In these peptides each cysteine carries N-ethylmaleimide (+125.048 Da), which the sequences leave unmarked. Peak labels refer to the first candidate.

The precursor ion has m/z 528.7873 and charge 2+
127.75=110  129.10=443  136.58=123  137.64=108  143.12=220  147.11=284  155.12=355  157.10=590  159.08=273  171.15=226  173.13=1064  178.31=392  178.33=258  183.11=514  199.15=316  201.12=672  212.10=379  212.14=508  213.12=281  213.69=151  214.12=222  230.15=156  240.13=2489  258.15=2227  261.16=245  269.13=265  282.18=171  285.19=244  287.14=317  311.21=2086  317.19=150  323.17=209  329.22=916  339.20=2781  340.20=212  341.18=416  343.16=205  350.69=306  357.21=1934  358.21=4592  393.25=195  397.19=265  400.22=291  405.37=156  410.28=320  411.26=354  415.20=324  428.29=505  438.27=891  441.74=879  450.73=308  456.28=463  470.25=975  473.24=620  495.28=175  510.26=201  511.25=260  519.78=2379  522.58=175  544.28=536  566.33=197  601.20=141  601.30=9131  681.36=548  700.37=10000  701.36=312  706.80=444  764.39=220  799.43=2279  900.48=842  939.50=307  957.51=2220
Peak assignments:
129.10  a2
147.11  y1
157.10  b2
159.08  int GT
171.15  int VV-CO
173.13  int TV-CO
183.11  int TV-H2O
199.15  int VV
201.12  int TV
212.10  int PN
230.15  a3
240.13  b3-H2O
258.15  b3
261.16  y2
329.22  a4
339.20  b4-H2O
340.20  y3-H2O
341.18  y3-NH3
343.16  int VGAD
350.69  y7++
357.21  b4
358.21  y3
400.22  y8++
428.29  a5
438.27  b5-H2O
441.74  y9-H2O++
456.28  b5
470.25  y10-H2O++
473.24  y4
519.78  parent-H2O++
544.28  y5
566.33  b7-H2O
601.30  y6
681.36  b8-H2O
700.37  y7
799.43  y8
900.48  y9
939.50  y10-H2O
957.51  y10
Candidate: VGTVVGADPNK
Confidence in the match: high
Modified residues: none | Calculated mass: 1055.5611 Da | Matched intensity: 84% | Backbone bonds with an ion: 10 of 10 | Observed mass: 1055.560 Da | Stretches of unproven order: none

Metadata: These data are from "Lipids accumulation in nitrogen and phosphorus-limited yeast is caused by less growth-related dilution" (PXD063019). The study covers Yarrowia lipolytica and Rhodotorula toruloides. The sample: strain: IFO0880; material: cells; method: label-free data-dependent acquisition, Orbitrap Fusion Lumos. Proteins were digested with trypsin. Fragmentation technique: HCD.